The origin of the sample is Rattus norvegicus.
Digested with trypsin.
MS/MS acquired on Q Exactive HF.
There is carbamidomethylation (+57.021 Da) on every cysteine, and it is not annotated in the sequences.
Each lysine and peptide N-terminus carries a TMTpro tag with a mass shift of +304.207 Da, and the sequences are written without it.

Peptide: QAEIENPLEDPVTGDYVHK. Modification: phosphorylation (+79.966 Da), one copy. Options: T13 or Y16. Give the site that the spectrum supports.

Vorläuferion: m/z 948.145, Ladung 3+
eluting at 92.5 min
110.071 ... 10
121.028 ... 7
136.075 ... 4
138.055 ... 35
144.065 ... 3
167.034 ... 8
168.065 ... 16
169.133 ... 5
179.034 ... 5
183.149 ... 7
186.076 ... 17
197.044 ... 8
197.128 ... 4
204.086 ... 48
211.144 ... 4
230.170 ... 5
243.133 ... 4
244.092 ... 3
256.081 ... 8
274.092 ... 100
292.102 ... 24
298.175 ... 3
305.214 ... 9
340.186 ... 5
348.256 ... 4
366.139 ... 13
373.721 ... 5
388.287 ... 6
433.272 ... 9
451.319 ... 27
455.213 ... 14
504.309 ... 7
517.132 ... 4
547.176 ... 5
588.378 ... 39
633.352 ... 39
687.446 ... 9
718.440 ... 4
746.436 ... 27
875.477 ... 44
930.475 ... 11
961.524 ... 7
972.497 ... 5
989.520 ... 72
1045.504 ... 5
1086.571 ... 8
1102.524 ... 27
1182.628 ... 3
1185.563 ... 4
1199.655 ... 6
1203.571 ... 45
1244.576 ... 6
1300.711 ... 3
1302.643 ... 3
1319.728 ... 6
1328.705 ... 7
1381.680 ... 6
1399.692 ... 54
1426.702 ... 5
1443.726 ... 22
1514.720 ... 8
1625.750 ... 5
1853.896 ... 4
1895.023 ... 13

It is Y16, and not T13, that fits y4 at 930.475, y5 at 1045.504 and y6 at 1102.524. The modification is assigned to Y16: QAEIENPLEDPVTGDY[+79.9663]VHK.

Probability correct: 99%
Ions assigned:
451.319: y1
588.378: y2
687.446: y3
930.475: y4
1045.504: y5
1102.524: y6
1203.571: y7
1302.643: y8
1399.692: y9
1514.720: y10
1853.896: y13
433.272: b1
504.309: b2
633.352: b3
746.436: b4
875.477: b5
989.520: b6
1086.571: b7
1199.655: b8
1328.705: b9
1443.726: b10
1185.563: y7-H2O
1381.680: y9-H2O
1625.750: y11-H2O
972.497: b6-NH3
1182.628: b8-NH3
1426.702: b10-NH3
718.440: a4
961.524: a6
1300.711: a9
169.133: internal PV-CO
183.149: internal PL-CO
197.128: internal PV
211.144: internal PL
243.133: internal EI
244.092: internal EN
298.175: internal PVT
340.186: internal PLE
455.213: internal PLED
517.132: internal TGDY[+79.9663]
110.071: H immonium
136.075: Y immonium
305.214: intact tag